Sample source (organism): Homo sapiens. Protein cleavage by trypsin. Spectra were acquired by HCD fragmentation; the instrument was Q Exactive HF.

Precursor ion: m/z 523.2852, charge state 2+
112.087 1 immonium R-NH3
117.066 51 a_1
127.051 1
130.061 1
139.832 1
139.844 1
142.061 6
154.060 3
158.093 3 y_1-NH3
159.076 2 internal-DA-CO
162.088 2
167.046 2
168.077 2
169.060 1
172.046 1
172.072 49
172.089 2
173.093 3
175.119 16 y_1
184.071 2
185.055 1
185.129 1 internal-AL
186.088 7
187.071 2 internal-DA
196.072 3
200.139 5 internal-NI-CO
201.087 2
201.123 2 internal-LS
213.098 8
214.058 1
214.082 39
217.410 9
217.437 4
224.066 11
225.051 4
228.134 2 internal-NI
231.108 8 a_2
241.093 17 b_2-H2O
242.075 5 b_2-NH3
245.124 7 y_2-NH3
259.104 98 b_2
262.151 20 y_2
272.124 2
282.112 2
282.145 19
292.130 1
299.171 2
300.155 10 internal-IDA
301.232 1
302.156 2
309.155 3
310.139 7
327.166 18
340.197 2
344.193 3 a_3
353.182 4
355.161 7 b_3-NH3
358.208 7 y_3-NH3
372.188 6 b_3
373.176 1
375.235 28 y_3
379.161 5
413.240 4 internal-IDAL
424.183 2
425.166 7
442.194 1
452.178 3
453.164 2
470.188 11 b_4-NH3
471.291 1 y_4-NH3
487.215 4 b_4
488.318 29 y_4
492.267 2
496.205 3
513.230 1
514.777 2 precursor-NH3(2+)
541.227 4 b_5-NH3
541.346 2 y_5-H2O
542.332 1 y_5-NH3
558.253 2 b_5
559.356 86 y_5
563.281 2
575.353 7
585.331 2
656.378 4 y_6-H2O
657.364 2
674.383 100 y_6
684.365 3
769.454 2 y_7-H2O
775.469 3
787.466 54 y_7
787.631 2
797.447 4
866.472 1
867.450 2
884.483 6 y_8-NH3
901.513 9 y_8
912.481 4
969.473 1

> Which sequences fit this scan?
(cam)-SNIDALLSR [0.85]